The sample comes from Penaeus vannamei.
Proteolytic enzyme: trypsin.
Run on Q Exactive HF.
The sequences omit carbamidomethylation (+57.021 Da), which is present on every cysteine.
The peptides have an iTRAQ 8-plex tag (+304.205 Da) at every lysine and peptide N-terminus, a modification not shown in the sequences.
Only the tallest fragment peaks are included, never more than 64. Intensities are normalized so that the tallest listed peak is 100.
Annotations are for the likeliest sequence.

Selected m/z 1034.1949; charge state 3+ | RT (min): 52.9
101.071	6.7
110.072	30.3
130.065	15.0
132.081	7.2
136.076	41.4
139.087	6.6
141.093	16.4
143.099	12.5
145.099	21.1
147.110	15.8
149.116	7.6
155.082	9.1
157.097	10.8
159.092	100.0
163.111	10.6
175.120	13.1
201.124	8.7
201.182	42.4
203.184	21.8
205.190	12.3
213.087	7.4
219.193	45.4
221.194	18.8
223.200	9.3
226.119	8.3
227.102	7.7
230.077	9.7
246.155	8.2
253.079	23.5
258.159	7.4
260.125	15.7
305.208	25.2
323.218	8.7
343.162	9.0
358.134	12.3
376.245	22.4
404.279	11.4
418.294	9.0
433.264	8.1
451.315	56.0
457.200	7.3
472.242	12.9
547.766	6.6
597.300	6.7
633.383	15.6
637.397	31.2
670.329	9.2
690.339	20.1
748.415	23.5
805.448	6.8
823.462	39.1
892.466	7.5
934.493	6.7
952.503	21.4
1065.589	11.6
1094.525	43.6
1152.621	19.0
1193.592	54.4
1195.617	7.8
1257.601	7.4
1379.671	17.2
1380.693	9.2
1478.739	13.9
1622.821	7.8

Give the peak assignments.
451.315 y1 +K, 637.397 y2 +W, 823.462 y4 +GE, 952.503 y5 +E, 1065.589 y6 +L, 1152.621 y7 +S, 1622.821 y12, 376.245 b1 +A, 633.383 b4 +SGI, 748.415 b5 +D, 892.466 b7 +GS, 1094.525 b9 +SD, 1193.592 b10 +V, 1379.671 b11 +W, 1478.739 b12 +V, 805.448 y4-18, 934.493 y5-18, 157.097 internal VG, 201.124 internal LS, 230.077 internal ND, 343.162 internal NDL, 358.134 internal GAND, 159.092 W immonium

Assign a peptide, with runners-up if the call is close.
ASGIDGSSDVWVGANDLSLEGEWK, probability 0.99